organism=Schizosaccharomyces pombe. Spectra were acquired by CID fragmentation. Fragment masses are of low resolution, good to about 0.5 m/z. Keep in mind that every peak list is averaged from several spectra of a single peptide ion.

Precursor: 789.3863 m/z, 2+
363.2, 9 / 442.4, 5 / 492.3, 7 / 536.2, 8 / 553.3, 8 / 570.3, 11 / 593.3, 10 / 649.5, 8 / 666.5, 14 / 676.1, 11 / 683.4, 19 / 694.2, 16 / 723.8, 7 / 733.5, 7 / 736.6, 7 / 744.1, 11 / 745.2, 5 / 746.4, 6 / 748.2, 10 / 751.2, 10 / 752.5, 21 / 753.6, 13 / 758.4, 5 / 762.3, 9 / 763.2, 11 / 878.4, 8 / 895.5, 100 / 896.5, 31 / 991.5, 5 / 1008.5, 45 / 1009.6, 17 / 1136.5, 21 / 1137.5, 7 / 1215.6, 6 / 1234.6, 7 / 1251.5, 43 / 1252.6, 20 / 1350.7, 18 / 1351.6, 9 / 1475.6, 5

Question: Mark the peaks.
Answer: 363.2 [y3 +SEK] | 492.3 [y4 +E] | 593.3 [y5 +T] | 694.2 [y6 +T] | 895.5 [y8 +NS] | 1008.5 [y9 +I] | 1136.5 [y10 +Q] | 1251.5 [y11 +D] | 1350.7 [y12 +V] | 676.1 [y12++] | 442.4 [b4] | 570.3 [b5 +Q] | 683.4 [b6 +I] | 1215.6 [b11] | 878.4 [y8-NH3] | 991.5 [y9-NH3] | 1234.6 [y11-NH3] | 723.8 [y13-H2O++] | 553.3 [b5-NH3] | 666.5 [b6-NH3] | 896.5 [y8 M+1] | 1009.6 [y9 M+1] | 1137.5 [y10 M+1] | 1252.6 [y11 M+1] | 1351.6 [y12 M+1]

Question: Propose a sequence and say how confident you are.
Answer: LNVDQINSTTESEK
Estimated probability: 0.99

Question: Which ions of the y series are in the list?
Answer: y3, y4, y5, y6, y8, y9, y10, y11 and y12.

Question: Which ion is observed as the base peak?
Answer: m/z 895.5 is y8: the last 8 residues (NSTTESEK), charge 1+.

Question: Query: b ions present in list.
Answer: b4, b5, b6 and b11.

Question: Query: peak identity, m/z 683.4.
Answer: What appears at m/z 683.4 is b6, namely the first 6 residues (LNVDQI), charge 1+.